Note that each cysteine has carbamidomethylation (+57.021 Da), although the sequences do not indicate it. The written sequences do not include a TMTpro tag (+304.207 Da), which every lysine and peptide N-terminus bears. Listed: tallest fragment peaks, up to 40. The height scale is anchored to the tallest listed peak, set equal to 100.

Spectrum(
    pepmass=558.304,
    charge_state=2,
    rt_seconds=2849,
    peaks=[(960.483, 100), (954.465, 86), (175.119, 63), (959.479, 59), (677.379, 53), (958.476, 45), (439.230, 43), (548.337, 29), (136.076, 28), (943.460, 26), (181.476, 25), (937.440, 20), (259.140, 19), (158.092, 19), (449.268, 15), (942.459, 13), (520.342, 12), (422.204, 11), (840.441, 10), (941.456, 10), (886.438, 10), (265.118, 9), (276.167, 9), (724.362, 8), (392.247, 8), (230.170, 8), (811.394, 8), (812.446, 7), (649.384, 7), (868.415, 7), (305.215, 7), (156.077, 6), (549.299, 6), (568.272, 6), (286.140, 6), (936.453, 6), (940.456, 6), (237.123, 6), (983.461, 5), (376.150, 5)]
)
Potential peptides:
* SGVEYTR (prob. 0.99)
Modifications: only the fixed ones
Calculated monoisotopic mass: 1114.5943 Da
Share of listed intensity explained: 46%
Bonds covered: 6 of 6
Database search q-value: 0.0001
Neutral mass: 1114.593 Da
Peaks accounted for: 136.076 immonium Y, 158.092 y1-NH3, 175.119 y1, 237.123 YT-CO internal, 259.140 y2-NH3, 265.118 YT internal, 276.167 y2, 286.140 GVE internal, 305.215 cleaved tag, 392.247 b1, 422.204 y3-NH3, 439.230 y3, 449.268 b2, 520.342 a3, 548.337 b3, 549.299 parent-H2O++, 568.272 y4, 649.384 a4, 677.379 b4, 724.362 y6, 812.446 a5, 840.441 b5

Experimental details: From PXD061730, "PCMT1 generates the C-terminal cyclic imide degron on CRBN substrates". The study covers Homo sapiens and Mus musculus. Experimental condition: run type: fraction series; material: hippocampus; tmt channels: wild type and Crbn knockout mice (4 each); fraction: 14. Proteolysis: trypsin. These are HCD spectra acquired on Orbitrap Eclipse.